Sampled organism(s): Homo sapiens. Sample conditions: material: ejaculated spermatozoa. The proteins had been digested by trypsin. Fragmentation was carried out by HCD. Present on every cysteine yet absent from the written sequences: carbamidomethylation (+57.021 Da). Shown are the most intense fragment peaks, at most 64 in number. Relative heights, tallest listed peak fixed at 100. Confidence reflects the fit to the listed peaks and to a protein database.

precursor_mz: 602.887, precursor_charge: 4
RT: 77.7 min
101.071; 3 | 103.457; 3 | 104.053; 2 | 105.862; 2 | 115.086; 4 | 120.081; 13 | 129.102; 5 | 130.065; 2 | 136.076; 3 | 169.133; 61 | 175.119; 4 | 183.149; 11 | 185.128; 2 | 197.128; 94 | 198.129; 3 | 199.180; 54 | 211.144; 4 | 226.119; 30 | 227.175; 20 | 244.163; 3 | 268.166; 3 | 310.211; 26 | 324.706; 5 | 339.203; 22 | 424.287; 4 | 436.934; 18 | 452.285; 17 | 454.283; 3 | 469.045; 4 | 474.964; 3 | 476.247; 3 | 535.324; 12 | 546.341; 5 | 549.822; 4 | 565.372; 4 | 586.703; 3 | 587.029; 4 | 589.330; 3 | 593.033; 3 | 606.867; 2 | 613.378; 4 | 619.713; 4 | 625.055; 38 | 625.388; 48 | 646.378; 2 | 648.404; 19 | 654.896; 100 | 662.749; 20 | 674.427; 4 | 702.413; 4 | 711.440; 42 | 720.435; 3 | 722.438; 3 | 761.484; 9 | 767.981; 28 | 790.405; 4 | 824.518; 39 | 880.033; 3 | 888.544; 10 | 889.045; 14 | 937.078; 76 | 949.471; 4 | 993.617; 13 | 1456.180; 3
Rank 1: ILPVLPQLIIPIKNALNLRNR
Match confidence: confident, 99%
Monoisotopic mass: 2407.5155 Da
Share of listed intensity explained: 87%
Bond coverage: 9 of 20
Neutral mass: 2407.519 Da
Matched peaks: 654.896: y11++, 197.128: int(PV), 937.078: y16++, 169.133: int(PV-CO), 199.180: a2, 625.388: y16+++ iso1, 711.440: y12++, 824.518: y14++, 625.055: y16+++, 226.119: int(PQ), 767.981: y13++, 310.211: int(LPV), 339.203: int(LPQ), 227.175: b2, 662.749: y17+++, 648.404: int(PVLPQL), 436.934: y11+++, 452.285: int(LPQL), 889.045: y15++ iso1, 993.617: y17++, 535.324: int(PVLPQ), 183.149: int(LP-CO), 888.544: y15++, 546.341: y19++++, 175.119: y1, 565.372: int(PQLII), 211.144: int(LP), 101.071: Imm-Q, 198.129: int(PV) iso1, 880.033: y15-NH3++, 646.378: y11-NH3++, 185.128: int(AL)